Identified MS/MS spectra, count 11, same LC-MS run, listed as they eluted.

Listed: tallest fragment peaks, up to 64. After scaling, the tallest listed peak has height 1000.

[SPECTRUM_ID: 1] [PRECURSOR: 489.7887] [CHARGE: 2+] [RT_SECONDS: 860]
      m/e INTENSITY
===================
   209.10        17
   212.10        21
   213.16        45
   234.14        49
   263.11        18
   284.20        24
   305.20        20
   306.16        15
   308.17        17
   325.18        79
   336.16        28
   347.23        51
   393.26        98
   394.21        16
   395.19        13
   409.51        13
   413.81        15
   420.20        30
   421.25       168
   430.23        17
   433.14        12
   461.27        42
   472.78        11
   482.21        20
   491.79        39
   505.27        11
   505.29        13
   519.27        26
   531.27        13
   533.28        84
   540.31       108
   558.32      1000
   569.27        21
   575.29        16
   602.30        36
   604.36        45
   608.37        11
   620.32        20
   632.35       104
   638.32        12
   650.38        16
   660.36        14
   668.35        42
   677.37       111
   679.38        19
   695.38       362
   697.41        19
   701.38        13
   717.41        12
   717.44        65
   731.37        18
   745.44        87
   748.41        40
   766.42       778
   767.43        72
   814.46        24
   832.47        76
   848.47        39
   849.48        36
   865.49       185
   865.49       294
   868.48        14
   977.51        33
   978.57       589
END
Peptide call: IVAHPNLSK (0.99)
Calculated monoisotopic mass: 977.5658 Da
Backbone bonds with an ion: 8 of 8
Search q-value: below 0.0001
Order not fixed by the main ion series: none
Ion assignments:
558.32  y5
766.42  y7
978.57  p
695.38  y6
865.49  y8
421.25  b4
677.37  y6-H2O
540.31  y5-H2O
632.35  b6
393.26  a4
745.44  b7
832.47  b8
717.44  a7
347.23  y3
234.14  y2
213.16  b2
604.36  a6
461.27  y4
748.41  y7-H2O
848.47  y8-NH3
420.20  int(AHPN)
284.20  b3
814.46  b8-H2O
308.17  b6-NH3++
209.10  int(AH)
306.16  int(AHP)

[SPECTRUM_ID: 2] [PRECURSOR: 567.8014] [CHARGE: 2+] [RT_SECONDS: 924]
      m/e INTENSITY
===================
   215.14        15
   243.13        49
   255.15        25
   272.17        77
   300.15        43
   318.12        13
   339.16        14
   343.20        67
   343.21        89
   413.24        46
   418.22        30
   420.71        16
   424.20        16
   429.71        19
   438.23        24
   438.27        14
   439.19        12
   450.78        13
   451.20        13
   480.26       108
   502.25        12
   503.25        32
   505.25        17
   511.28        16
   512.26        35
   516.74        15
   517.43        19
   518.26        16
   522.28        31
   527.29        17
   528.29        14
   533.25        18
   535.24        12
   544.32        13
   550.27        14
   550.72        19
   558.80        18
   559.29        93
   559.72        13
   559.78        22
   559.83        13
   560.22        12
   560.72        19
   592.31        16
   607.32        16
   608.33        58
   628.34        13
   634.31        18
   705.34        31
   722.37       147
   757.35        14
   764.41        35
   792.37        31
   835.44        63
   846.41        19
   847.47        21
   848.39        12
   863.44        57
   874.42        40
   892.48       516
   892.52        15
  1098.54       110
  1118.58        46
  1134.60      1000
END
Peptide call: LEGLNQHAPR (0.99)
Calculated monoisotopic mass: 1133.5942 Da
Backbone bonds with an ion: 7 of 9
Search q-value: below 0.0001
Order not fixed by the main ion series: L1-E2, P9-R10
Ion assignments:
1134.60  p
892.48  y8
722.37  y6
480.26  y4
559.29  p-NH3++
343.21  y3
272.17  y2
835.44  y7
608.33  y5
863.44  b8
243.13  b2
413.24  b4
300.15  b3
705.34  y6-NH3
418.22  y7++
255.15  y2-NH3
438.23  y8-NH3++
846.41  b8-NH3
558.80  p-H2O++
215.14  a2
451.20  int(NQHA)
502.25  y9-H2O++

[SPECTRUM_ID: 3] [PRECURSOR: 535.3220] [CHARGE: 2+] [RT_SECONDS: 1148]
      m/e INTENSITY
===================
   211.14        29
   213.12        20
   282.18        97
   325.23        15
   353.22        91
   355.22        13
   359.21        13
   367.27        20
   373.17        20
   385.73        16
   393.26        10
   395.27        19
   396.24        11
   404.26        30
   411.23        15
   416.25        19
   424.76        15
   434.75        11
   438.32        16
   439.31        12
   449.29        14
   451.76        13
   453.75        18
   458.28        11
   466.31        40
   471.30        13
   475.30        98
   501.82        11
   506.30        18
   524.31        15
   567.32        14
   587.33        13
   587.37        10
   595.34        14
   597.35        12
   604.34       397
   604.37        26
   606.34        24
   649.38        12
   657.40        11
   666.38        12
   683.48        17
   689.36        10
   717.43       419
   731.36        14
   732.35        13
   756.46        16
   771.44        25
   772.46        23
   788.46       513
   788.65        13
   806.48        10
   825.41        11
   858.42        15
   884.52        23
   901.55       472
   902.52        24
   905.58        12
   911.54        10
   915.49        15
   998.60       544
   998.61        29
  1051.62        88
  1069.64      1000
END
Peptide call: APLAIEATKR (0.99)
Calculated monoisotopic mass: 1068.6291 Da
Backbone bonds with an ion: 7 of 9
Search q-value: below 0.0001
Order not fixed by the main ion series: T8-R10
Ion assignments:
1069.64  p
998.60  y9
788.46  y7
901.55  y8
717.43  y6
604.34  y5
475.30  y4
282.18  b3
353.22  b4
466.31  b5
404.26  y3
211.14  int(PL)
771.44  y7-NH3
884.52  y8-NH3
395.27  int(PLAI)
385.73  y7-H2O++
325.23  a4
524.31  int(PLAIE)
595.34  b6
359.21  y6++
666.38  b7
458.28  y4-NH3

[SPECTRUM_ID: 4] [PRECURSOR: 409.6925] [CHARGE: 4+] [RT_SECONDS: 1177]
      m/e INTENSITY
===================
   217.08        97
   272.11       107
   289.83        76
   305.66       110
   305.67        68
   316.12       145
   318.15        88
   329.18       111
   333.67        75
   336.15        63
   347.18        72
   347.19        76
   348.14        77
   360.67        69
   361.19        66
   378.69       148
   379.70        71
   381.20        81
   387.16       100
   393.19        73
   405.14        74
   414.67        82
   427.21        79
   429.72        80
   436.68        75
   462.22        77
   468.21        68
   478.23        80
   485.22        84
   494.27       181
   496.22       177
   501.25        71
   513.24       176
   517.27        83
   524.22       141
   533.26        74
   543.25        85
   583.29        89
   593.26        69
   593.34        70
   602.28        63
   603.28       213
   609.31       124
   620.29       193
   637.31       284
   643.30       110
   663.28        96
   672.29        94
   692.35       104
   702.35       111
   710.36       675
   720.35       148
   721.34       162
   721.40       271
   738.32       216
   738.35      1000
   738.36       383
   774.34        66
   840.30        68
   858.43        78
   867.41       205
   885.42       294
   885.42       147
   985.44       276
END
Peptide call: TLDRDHFMSADEAK (0.90)
Calculated monoisotopic mass: 1634.7359 Da
Backbone bonds with an ion: 6 of 13
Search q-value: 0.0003
Order not fixed by the main ion series: T1-H6, E12-K14
Ion assignments:
710.36  a6
738.36  b6
867.41  b7-H2O
620.29  y6
721.34  b6-NH3
720.35  b6-H2O
885.42  b7
329.18  y3-H2O
583.29  b5-H2O
543.25  b9-H2O++
462.22  y4
347.19  y3
533.26  y5
602.28  y6-H2O

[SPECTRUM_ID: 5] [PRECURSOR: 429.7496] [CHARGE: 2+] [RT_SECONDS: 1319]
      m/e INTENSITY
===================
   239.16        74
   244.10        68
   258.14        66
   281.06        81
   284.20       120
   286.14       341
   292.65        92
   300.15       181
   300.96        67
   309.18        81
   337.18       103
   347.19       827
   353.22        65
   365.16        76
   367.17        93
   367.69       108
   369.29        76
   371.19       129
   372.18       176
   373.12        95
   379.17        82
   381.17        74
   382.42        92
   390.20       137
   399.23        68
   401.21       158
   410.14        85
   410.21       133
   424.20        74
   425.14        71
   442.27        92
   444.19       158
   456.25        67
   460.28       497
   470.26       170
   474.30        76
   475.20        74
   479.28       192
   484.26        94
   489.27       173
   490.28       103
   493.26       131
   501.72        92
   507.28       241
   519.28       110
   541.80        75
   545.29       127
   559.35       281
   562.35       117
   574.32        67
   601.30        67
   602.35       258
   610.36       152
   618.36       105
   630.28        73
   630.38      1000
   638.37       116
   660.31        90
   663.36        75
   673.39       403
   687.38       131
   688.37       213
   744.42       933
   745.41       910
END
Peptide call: LDAVIAEK (0.99)
Calculated monoisotopic mass: 857.4858 Da
Backbone bonds with an ion: 5 of 7
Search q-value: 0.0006
Order not fixed by the main ion series: A6-K8
Ion assignments:
630.38  y6
745.41  y7
347.19  y3
460.28  y4
286.14  int(DAV)
559.35  y5
300.15  b3
284.20  int(AVI)
442.27  y4-H2O
258.14  y2-H2O
Further peaks fit a co-eluting peptide: LAALVEGGK, charge 2, m/z 429.26; its peaks: y4 390.20, y5 489.27, y6 602.35, y7 673.39, y8 744.42

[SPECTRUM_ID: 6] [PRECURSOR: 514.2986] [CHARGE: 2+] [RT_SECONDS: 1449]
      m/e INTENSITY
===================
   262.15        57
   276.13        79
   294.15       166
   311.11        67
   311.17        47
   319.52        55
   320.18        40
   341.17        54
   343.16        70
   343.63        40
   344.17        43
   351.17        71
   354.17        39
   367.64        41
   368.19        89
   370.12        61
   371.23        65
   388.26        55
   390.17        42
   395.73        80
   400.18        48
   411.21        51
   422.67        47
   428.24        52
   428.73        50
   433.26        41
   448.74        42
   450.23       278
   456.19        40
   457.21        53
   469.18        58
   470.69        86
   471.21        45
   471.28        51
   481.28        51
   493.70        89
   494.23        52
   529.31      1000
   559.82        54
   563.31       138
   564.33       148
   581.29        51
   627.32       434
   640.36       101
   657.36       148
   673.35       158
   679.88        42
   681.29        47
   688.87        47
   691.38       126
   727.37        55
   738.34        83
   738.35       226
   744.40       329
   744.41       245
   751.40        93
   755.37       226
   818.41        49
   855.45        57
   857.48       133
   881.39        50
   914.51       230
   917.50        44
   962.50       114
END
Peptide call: LGLSQPAVSR (0.99)
Calculated monoisotopic mass: 1026.5822 Da
Backbone bonds with an ion: 6 of 9
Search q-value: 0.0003
Order not fixed by the main ion series: P6-V8, S9-R10
Ion assignments:
529.31  y5
744.40  y7
914.51  y9
657.36  y6
857.48  y8
371.23  b4
262.15  y2
727.37  y7-NH3
481.28  b5-H2O
448.74  y9-H2O++
320.18  y6-H2O++

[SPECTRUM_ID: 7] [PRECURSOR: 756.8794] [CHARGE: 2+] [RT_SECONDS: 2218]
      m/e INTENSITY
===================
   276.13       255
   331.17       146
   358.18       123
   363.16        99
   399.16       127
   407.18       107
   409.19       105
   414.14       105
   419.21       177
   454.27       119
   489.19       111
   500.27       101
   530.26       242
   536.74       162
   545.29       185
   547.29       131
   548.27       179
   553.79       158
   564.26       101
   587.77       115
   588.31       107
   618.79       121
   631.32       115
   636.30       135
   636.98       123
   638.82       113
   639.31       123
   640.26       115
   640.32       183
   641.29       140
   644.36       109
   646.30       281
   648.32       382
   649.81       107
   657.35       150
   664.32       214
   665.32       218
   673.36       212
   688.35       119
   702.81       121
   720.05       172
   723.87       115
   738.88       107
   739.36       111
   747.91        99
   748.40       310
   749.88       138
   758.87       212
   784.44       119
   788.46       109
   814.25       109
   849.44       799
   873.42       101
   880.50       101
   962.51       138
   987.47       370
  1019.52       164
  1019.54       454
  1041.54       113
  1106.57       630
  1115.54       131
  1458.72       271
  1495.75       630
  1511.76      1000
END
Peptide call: FAGMSGLTSLNGTTR (0.99)
Calculated monoisotopic mass: 1511.7402 Da
Backbone bonds with an ion: 7 of 14
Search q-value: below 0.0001
Order not fixed by the main ion series: F1-G3, S9-L10, N11-R15
Ion assignments:
849.44  y8
1106.57  y11
1019.54  y10
748.40  y7
646.30  b7-H2O
276.13  b3
530.26  y5-H2O
664.32  b7
545.29  y11-NH3++
548.27  y5
553.79  y11++
962.51  y9
639.31  y13-NH3++
638.82  y13-H2O++

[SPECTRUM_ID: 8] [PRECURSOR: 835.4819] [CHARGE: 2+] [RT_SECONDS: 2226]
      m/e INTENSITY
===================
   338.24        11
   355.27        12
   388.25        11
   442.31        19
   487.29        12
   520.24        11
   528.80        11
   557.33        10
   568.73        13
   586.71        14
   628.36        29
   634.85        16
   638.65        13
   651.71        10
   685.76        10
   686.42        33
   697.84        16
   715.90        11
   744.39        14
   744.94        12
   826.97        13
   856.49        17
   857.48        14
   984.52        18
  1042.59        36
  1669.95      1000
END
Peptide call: KLLSDADIQANIAGIK (0.90)
Calculated monoisotopic mass: 1668.9410 Da
Backbone bonds with an ion: 7 of 15
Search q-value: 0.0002
Order not fixed by the main ion series: K1-L3, D7-I8, A10-I12, A13-K16
Ion assignments:
1669.95  p
1042.59  y10
686.42  y7
628.36  b6
442.31  b4
984.52  b9
856.49  b8
826.97  p-NH3++
355.27  b3
388.25  y4
338.24  b3-NH3
557.33  b5

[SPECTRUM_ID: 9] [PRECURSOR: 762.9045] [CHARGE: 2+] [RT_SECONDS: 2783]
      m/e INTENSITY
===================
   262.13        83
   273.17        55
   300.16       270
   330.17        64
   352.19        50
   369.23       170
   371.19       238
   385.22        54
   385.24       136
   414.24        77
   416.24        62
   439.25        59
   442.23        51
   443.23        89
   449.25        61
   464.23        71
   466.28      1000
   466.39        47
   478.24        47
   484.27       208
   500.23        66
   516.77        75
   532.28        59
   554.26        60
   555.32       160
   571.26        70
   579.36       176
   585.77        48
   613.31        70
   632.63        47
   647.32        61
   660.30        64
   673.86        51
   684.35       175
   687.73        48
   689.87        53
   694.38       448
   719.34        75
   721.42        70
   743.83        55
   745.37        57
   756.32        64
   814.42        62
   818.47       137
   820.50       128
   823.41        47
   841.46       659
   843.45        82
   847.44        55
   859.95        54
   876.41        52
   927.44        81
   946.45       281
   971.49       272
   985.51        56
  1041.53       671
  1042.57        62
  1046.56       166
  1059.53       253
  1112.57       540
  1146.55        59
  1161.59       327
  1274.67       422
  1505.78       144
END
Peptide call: LADIAAEFDLPPPR (0.99)
Calculated monoisotopic mass: 1523.7984 Da
Backbone bonds with an ion: 9 of 13
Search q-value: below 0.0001
Order not fixed by the main ion series: L1-D3, P12-R14
Ion assignments:
466.28  y4
1041.53  y9
841.46  y7
1112.57  y10
694.38  y6
946.45  b9
300.16  b3
1059.53  b10
371.19  int(ADIA)
484.27  b5
579.36  y5
684.35  b7
369.23  y3
555.32  b6
449.25  y4-NH3
352.19  y3-NH3
Further peaks fit a co-eluting peptide: FTLDNNPFLTAAAK, charge 2, m/z 761.89; its peaks: y7 721.42, y8 818.47, y10 1046.56, y11 1161.59, y12 1274.67

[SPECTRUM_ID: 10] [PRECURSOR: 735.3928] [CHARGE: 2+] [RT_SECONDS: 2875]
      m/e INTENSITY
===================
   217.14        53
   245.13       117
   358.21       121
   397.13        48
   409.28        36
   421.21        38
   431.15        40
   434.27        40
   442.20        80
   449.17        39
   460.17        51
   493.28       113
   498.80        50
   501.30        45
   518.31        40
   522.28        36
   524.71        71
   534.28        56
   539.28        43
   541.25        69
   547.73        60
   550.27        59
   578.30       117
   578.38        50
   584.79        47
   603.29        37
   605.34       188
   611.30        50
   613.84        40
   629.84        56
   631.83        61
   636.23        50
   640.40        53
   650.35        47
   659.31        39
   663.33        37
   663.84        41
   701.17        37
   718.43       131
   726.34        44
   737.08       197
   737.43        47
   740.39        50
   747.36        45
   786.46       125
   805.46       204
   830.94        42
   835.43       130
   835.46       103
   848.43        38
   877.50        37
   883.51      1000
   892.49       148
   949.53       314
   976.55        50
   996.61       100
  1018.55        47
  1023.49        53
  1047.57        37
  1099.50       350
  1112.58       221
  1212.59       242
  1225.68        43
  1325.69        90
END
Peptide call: MLIYGSSLSPFVR (0.99)
Calculated monoisotopic mass: 1468.7748 Da
Backbone bonds with an ion: 7 of 12
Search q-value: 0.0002
Order not fixed by the main ion series: M1-L2, Y4-G5, P10-R13
Ion assignments:
1112.58  y10
805.46  y7
605.34  y5
892.49  y8
718.43  y6
358.21  b3
245.13  b2
578.30  b5
217.14  a2
1225.68  y11
518.31  y4
421.21  int(IYGS)

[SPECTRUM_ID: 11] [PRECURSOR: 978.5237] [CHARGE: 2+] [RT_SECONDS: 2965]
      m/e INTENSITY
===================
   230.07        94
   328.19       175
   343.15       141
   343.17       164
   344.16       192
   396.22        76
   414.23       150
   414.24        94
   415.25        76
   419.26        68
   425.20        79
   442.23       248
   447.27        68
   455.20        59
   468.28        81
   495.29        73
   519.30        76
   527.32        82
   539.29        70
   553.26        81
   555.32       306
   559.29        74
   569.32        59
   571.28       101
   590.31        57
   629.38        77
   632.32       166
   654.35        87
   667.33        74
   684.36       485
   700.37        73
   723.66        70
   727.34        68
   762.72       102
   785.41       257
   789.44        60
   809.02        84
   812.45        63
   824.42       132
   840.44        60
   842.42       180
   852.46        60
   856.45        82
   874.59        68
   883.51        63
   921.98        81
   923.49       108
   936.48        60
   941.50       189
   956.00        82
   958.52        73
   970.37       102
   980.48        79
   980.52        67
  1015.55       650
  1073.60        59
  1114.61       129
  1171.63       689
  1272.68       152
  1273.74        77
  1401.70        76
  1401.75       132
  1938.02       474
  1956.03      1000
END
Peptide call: LNDVLETGVGNLVDADLAK (0.99)
Calculated monoisotopic mass: 1955.0211 Da
Backbone bonds with an ion: 10 of 18
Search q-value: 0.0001
Order not fixed by the main ion series: N2-D3, N11-V13, D14-K19
Ion assignments:
1956.03  p
1171.63  y12
1015.55  y10
684.36  b6
555.32  b5
785.41  b7
442.23  b4
941.50  b9
842.42  b8
328.19  int(DVL)
632.32  y6
343.17  b3
1272.68  y13
824.42  b8-H2O
1114.61  y11
923.49  b9-H2O
527.32  a5
856.45  y17-NH3++
921.98  y18++
425.20  b4-NH3
667.33  b6-NH3
958.52  y9
980.52  b10-H2O

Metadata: Material from Caulobacter vibrioides NA1000 was analysed. Conditions of this sample: strain: NA1000; medium: PYE. The proteins were cleaved with trypsin. Which instrument? timsTOF Pro.